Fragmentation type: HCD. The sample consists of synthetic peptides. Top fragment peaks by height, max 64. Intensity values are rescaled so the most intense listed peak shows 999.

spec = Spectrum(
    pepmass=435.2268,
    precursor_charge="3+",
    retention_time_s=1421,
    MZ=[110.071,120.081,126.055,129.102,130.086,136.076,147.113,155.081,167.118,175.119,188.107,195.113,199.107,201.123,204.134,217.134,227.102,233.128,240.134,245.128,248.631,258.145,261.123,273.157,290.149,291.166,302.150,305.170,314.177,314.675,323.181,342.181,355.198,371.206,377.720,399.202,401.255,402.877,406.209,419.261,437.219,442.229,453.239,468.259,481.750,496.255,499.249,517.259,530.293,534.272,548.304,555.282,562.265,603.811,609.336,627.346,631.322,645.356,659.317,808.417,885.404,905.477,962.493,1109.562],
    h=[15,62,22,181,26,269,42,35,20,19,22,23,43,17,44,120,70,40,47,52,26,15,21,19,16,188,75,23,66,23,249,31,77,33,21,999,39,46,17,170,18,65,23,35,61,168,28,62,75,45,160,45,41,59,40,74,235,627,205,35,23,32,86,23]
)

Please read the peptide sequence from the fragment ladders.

Since the precursor at m/z 435.2268 has charge 3+, its neutral mass is 1302.659 Da.

With water plus a proton (19.018) as the starting point, the y ladder from the C-terminus reads:
y1 147.113: +128.095 = K
y2 204.134: +57.021 = G
y3 291.166: +87.032 = S
y4 419.261: +128.095 = K
y5 548.304: +129.043 = E
y6 645.356: +97.052 = P
y7 808.417: +163.061 = Y
y8 905.477: +97.060 = P
y9 962.493: +57.016 = G
y10 1109.562: +147.069 = F
What is left from the last y ion to MH+: 194.10 = a mass that would fit P + P

b series (read from the N-terminus; start 1.007, a proton):
b2 195.113: +194.106 = a mass that would fit P + P
b3 342.181: +147.068 = F
b4 399.202: +57.021 = G
b5 496.255: +97.053 = P
b6 659.317: +163.062 = Y

Reading, N- to C-terminus: <194.106>FGPYPEKSGK (unresolved stretches are given as masses).

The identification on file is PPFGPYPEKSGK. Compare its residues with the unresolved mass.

194.106 Da is PP, whose residues add up to 194.106.
The peptide's calculated mass is 1302.661 Da.

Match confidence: secure
Interpreted peaks: 147.113: y1+, 204.134: y2+, 291.166: y3+, 419.261: y4+, 548.304: y5+, 645.356: y6+, 323.181: y6++, 808.417: y7+, 905.477: y8+, 453.239: y8++, 962.493: y9+, 481.750: y9++, 1109.562: y10+, 555.282: y10++, 603.811: y11++, 402.877: y11+++, 195.113: b2+, 342.181: b3+, 399.202: b4+, 496.255: b5+, 659.317: b6+, 129.102: y1-H2O+, 130.086: y1-NH3+, 273.157: y3-H2O+, 401.255: y4-H2O+, 530.293: y5-H2O+, 627.346: y6-H2O+, 314.177: y6-H2O++, 167.118: a2+, 371.206: a4+, 468.259: a5+, 631.322: a6+, 155.081: internal GP, 199.107: internal PE-CO, 217.134: internal PF-CO, 227.102: internal PE, 233.128: internal PY-CO, 240.134: internal EK-H2O, 245.128: internal PF, 258.145: internal EK, 261.123: internal PY, 302.150: internal PFG, 355.198: internal PEK, 442.229: internal PEKS, 499.249: internal PEKSG, 562.265: internal PFGPY, 120.081: imm. F, 136.076: imm. Y